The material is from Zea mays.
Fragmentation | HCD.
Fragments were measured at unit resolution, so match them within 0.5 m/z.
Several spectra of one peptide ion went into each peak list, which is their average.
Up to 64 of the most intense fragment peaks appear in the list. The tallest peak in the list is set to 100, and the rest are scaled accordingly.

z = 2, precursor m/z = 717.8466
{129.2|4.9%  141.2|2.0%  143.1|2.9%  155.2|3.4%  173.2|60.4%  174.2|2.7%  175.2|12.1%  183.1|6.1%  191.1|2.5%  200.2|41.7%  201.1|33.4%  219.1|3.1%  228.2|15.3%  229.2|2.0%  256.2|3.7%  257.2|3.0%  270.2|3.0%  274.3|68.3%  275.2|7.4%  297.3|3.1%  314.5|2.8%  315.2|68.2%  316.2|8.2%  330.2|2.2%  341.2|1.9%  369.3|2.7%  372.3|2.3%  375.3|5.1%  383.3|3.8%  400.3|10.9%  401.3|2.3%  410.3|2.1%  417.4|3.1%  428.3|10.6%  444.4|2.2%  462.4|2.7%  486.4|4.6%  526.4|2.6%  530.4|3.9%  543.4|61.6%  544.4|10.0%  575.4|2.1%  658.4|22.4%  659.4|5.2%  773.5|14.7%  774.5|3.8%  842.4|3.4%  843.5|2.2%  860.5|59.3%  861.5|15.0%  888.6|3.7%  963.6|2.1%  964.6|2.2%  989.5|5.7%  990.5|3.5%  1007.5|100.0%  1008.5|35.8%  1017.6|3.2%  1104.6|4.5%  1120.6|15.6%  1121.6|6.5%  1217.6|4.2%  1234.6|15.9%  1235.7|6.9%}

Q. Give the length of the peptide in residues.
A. Residues: 13.

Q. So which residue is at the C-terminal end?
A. Arginine, written R.

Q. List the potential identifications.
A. SINIFSDDGPDVR
Confidence in the match: high, 99%

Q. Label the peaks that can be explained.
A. 173.2 -> a2, 175.2 -> y1, 183.1 -> b2-H2O, 256.2 -> y2-H2O, 274.3 -> y2, 297.3 -> b3-H2O, 315.2 -> b3, 372.3 -> y3-NH3, 400.3 -> a4, 410.3 -> b4-H2O, 428.3 -> b4, 486.4 -> y4, 526.4 -> y5-NH3, 543.4 -> y5, 544.4 -> y5 iso1, 575.4 -> b5, 658.4 -> y6, 659.4 -> y6 iso1, 773.5 -> y7, 774.5 -> y7 iso1, 842.4 -> y8-H2O, 860.5 -> y8, 861.5 -> y8 iso1, 989.5 -> y9-H2O, 1007.5 -> y9, 1008.5 -> y9 iso1, 1120.6 -> y10, 1121.6 -> y10 iso1, 1217.6 -> y11-NH3, 1234.6 -> y11, 1235.7 -> y11 iso1